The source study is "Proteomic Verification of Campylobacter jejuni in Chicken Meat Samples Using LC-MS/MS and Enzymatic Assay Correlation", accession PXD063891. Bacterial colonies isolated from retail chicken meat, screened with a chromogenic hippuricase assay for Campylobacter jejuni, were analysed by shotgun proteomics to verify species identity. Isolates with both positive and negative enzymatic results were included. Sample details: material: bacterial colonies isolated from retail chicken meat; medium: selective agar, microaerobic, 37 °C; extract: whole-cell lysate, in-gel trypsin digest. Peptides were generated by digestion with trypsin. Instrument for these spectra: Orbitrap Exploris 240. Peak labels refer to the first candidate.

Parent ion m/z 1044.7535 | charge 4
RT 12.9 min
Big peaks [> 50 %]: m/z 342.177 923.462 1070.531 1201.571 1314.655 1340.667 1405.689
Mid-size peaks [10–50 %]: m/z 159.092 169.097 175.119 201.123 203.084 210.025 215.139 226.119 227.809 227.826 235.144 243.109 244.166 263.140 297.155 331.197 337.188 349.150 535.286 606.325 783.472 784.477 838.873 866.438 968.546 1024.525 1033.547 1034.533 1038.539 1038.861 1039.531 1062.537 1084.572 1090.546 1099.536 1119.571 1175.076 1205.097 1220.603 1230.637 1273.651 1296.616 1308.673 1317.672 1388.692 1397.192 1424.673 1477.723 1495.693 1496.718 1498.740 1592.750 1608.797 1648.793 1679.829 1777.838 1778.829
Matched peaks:
244.166,y2
331.197,y3
535.286,y5
606.325,y6
866.438,y8
923.462,y9
1070.531,y10
1201.571,y11
1314.655,y12
1477.723,y13
1592.750,y14
1777.838,y16
1405.689,y25++
1498.740,y27++
263.140,b2
235.144,a2
169.097,int(AP)
203.084,int(AM)
226.119,int(GAP)
297.155,int(GAPA)
349.150,int(YGQ)
1778.829,y16 iso1
ID: VYGQASFGAPAMSVPHLDTRVVDGQDYLMFGPYAGFSPK
ID confidence: very likely, 90%
Molecular formula: C191H279N47O55S2; Monoisotopic mass: 4174.9921 Da; Error: -1.7 ppm; Share of listed intensity explained: 47%; Bond coverage: 15 of 38; Residues whose order the peaks leave open: V1-Y2, G3-M12, S13-V14, P15-D23, G24-Q25, P32-Y33, G35-F36, P38-K39